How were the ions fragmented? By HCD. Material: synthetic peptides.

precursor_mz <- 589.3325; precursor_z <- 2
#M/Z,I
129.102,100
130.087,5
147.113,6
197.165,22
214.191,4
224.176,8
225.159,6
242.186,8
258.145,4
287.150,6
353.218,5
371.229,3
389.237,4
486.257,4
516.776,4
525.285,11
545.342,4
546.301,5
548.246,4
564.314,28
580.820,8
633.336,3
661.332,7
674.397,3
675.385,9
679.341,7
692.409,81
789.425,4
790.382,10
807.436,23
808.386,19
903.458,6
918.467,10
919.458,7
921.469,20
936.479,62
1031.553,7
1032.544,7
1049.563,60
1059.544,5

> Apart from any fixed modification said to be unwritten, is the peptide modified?
No modification to report.

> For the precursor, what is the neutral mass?
1176.650 Da [(m/z − 1.00728) × 2].

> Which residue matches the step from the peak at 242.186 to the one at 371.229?
The step is 129.043; glutamate (E) has residue mass 129.043 and matches it.

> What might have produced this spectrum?
KLEDFRLEK (0.99)

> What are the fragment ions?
{"y1-H2O": 129.102, "y1-NH3": 130.087, "y1": 147.113, "a2": 214.191, "b2-H2O": 224.176, "b2-NH3": 225.159, "b2": 242.186, "y2-H2O": 258.145, "b3-H2O": 353.218, "b3": 371.229, "y3": 389.237, "b4": 486.257, "y8-NH3^2": 516.776, "y8^2": 525.285, "y4": 545.342, "int. FRLE": 546.301, "int. EDFR": 548.246, "precursor-NH3^2": 580.820, "y5-H2O": 674.397, "y5-NH3": 675.385, "y5": 692.409, "b6": 789.425, "y6": 807.436, "y7-H2O": 918.467, "y7-NH3": 919.458, "y7": 936.479, "b8": 1031.553, "y8-NH3": 1032.544, "y8": 1049.563}

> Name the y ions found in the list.
y1, y3, y4, y5, y6, y7 and y8.

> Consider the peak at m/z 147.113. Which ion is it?
m/z 147.113 = y1; the last residue (K), charge 1+.

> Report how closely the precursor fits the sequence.
Theory gives m/z 589.3324; the error is then +0.1 ppm.